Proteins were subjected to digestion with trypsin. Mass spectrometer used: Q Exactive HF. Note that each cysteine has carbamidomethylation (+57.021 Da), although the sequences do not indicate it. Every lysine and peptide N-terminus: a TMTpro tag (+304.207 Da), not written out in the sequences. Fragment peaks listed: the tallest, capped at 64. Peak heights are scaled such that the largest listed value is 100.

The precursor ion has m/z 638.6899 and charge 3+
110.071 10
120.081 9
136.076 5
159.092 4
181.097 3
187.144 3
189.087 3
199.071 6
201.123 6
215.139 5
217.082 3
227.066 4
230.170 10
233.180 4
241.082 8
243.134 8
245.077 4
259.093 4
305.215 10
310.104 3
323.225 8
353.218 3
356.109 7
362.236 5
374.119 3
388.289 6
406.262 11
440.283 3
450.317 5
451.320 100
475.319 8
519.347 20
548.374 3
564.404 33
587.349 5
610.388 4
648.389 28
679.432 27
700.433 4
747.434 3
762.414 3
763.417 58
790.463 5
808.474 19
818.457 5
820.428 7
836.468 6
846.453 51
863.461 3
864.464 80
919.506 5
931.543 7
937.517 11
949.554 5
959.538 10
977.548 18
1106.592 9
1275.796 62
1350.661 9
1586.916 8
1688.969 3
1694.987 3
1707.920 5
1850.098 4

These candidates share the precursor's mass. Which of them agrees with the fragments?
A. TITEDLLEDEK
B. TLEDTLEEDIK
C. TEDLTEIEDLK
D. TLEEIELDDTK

Chosen: B (TLEDTLEEDIK). Matched ions (b and y): 6 for A, 13 for B, 9 for C and 4 for D.

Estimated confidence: 0.99
Peaks accounted for: 187.144 = int TL-CO, 189.087 = int DT-CO, 199.071 = int DT-H2O, 215.139 = int TL, 217.082 = int DT, 227.066 = int ED-H2O, 241.082 = int EE-H2O, 243.134 = int LE, 245.077 = int ED, 259.093 = int EE, 305.215 = cleaved tag, 356.109 = int EED-H2O, 374.119 = int EED, 406.262 = b1, 451.320 = y1, 519.347 = b2, 564.404 = y2, 648.389 = b3, 679.432 = y3, 763.417 = b4, 790.463 = y4-H2O, 808.474 = y4, 836.468 = a5, 846.453 = b5-H2O, 864.464 = b5, 919.506 = y5-H2O, 937.517 = y5, 949.554 = a6, 959.538 = b6-H2O, 977.548 = b6, 1106.592 = b7, 1350.661 = b9